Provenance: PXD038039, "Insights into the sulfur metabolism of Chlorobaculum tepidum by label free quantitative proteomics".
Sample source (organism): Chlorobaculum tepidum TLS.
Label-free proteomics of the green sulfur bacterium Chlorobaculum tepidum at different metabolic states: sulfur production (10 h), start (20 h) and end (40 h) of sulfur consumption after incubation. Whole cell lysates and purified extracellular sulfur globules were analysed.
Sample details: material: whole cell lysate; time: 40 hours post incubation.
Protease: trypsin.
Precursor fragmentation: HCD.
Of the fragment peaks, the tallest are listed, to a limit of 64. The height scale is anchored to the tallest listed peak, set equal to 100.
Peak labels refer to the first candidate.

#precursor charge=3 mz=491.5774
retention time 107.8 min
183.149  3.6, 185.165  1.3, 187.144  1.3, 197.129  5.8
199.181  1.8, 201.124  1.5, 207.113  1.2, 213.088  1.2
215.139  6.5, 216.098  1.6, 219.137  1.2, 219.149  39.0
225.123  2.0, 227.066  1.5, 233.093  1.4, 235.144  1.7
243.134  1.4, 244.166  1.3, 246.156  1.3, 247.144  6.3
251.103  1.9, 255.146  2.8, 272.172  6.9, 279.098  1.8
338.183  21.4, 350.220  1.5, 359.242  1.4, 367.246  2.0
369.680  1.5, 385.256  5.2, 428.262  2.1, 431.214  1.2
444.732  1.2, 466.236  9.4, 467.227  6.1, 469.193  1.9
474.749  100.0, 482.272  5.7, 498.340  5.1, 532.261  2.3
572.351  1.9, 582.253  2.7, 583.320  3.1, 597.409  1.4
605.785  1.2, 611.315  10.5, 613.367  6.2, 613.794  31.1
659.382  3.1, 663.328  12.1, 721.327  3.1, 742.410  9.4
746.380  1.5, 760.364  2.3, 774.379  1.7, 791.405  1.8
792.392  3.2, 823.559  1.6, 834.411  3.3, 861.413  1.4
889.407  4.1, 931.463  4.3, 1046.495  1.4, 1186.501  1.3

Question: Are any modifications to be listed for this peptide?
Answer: No reportable modification.

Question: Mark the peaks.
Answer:
* 338.183 = y2
* 467.227 = y3
* 582.253 = y4
* 369.680 = y5++
* 474.749 = y7++
* 532.261 = y8++
* 613.794 = y9++
* 663.328 = y10++
* 247.144 = b2
* 721.327 = y5-NH3
* 834.411 = y6-NH3
* 931.463 = y7-NH3
* 466.236 = y7-NH3++
* 1046.495 = y8-NH3
* 219.149 = a2
* 213.088 = int DP
* 251.103 = int YD-CO
* 279.098 = int YD
* 367.246 = int PLR
* 482.272 = int DPLR
* 611.315 = int PLRDE
* 774.379 = int PLRDEY

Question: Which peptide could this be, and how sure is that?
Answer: FVYDPLRDEYR 99%